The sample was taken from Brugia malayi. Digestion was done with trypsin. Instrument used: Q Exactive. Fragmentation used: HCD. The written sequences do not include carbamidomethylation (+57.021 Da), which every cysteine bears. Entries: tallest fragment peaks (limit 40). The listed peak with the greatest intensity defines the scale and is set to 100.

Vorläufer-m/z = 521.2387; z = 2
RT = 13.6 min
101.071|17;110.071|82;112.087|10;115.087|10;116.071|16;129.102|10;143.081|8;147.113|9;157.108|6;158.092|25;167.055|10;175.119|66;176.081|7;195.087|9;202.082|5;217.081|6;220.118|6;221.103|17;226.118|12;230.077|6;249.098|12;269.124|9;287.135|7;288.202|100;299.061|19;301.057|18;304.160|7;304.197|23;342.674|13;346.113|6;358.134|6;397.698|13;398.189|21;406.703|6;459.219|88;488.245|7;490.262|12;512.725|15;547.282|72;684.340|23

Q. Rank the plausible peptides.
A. NDQHGSVER, almost certain, 99%

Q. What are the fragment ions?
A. 101.071 is imm(Q); 110.071 is imm(H); 112.087 is imm(R-NH3); 157.108 is y1-H2O+; 158.092 is y1-NH3+; 175.119 is y1+; 195.087 is internal-HG; 202.082 is a2+; 230.077 is b2+; 287.135 is y2-NH3+; 304.160 is y2+; 342.674 is y6++; 358.134 is b3+; 397.698 is y7-H2O++; 398.189 is y7-NH3++; 406.703 is y7++; 490.262 is y4+; 512.725 is precursor-NH3++; 547.282 is y5+; 684.340 is y6+

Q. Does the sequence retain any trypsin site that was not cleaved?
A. Zero missed sites.

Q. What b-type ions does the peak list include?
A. b2 and b3.

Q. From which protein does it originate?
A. Bm6045, isoform b (Bm6591, A0A1P6C8F6), residues 95 to 103.